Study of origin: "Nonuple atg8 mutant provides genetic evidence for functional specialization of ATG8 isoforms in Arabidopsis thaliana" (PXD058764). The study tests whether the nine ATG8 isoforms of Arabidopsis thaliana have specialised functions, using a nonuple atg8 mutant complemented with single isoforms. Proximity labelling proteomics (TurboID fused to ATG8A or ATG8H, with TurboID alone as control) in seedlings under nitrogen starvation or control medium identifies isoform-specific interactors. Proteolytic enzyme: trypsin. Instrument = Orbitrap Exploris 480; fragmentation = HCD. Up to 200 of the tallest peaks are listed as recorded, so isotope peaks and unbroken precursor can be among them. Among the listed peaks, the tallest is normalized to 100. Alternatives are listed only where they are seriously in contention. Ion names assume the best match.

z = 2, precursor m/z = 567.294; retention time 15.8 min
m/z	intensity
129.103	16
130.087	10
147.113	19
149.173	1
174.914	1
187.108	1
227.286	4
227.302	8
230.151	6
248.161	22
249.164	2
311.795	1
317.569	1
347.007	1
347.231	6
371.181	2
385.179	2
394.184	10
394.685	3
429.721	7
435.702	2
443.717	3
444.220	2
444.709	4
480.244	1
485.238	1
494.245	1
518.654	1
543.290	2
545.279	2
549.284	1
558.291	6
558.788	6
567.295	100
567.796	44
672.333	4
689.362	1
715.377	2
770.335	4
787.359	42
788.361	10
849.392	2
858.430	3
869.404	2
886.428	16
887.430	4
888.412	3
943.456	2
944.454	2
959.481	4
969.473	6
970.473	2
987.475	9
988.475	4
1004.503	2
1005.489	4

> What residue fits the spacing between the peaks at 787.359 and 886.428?
Taking the difference yields 99.069, in agreement with valine (V), residue mass 99.068.

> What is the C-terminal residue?
Lysine (K)

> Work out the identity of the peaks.
mz,ion
147.113,y1 +K
248.161,y2 +T
347.231,y3 +V
849.392,y7
543.290,b4
672.333,b5 +E
787.359,b6 +D
394.184,b6 2+
886.428,b7 +V
443.717,b7 2+
987.475,b8 +T
494.245,b8 2+
129.103,y1-H2O
130.087,y1-NH3
230.151,y2-H2O
480.244,y8-H2O 2+
770.335,b6-NH3
385.179,b6-H2O 2+
869.404,b7-NH3
969.473,b8-H2O
485.238,b8-H2O 2+
858.430,a7
959.481,a8
558.291,precursor-H2O 2+
567.295,precursor 2+
249.164,y2 isotope
394.685,b6 2+ isotope
444.220,b7 2+ isotope
558.788,precursor-H2O 2+ isotope
567.796,precursor 2+ isotope
788.361,b6 isotope
887.430,b7 isotope
970.473,b8-H2O isotope
988.475,b8 isotope

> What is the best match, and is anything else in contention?
RKEEEDVTK, probability 99%

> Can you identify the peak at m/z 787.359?
That peak, m/z 787.359, is b6: the first 6 residues (RKEEED), charge 1+.

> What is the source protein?
Pre-mRNA-splicing factor (At3g49601, B3H6J5), residues 423 to 431 (other genes whose proteins hold it: 1).

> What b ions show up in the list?
b4, b5, b6, b7 and b8.

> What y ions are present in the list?
y1, y2, y3 and y7.